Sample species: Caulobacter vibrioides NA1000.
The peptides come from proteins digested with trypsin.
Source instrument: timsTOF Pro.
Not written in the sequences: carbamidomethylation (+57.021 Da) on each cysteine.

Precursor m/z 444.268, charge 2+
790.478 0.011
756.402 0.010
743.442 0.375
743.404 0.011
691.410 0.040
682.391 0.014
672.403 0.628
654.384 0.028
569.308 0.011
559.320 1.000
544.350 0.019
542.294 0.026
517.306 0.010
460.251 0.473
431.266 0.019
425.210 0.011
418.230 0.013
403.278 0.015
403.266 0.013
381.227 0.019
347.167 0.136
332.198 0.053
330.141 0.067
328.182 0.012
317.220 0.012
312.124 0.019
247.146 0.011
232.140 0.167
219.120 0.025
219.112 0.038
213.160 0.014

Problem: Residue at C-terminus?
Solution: Residue: arginine (R).

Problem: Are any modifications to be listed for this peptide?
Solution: No, nothing to report.

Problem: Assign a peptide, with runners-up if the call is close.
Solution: SKLVLDGR
Confidence: firm, 99%

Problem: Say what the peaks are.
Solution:
y2	232.140
y3	347.167
y4	460.251
y5	559.320
y6	672.403
y3-NH3	330.141
y5-NH3	542.294
int LV	213.160

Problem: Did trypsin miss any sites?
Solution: Yes; the enzyme missed 1, after K2.